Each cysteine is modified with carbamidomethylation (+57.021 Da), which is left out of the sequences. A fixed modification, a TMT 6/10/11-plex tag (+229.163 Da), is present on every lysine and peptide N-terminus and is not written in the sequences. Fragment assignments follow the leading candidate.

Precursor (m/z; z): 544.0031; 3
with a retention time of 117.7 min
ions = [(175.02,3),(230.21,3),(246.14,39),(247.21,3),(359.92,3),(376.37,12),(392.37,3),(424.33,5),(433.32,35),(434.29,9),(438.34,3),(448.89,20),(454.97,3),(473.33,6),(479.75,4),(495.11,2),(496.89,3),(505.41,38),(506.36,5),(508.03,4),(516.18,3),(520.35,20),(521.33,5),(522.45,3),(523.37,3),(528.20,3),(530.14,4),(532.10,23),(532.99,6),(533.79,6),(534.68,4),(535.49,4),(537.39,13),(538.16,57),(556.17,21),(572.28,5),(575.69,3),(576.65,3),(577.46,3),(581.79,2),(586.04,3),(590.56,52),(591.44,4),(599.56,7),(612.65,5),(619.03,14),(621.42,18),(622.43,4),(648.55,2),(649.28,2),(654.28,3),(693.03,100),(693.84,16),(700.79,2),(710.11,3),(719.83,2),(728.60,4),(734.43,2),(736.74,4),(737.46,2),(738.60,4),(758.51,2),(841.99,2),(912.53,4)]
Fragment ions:
p-18(3+): 538.16
b10-18(2+): 590.56
b8(2+): 505.41
y2: 433.32
b9(2+): 556.17
y3: 520.35
b7(2+): 448.89
y4: 621.42
b11-18(2+): 619.03
y1: 376.37
y2 isotope: 434.29
a3: 473.33
y3 isotope: 521.33
y6(2+): 424.33
b4: 572.28
y4 isotope: 622.43
y5: 734.43
Suggested sequence: SALAPNLLTSGK, 99%
Molecular formula: C67[13C]8H130N16[15N]2O21; Monoisotopic mass: 1628.9867 Da; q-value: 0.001; Species: Homo sapiens

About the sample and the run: Organism(s): Homo sapiens. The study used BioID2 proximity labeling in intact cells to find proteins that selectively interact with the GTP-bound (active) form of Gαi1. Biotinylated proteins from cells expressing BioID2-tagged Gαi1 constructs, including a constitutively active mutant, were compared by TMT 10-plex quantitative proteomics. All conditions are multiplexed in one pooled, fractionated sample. For digestion, trypsin was used. The spectra come from Orbitrap Fusion, and fragmentation was by CID. Fragment m/z values are accurate only to about 0.5.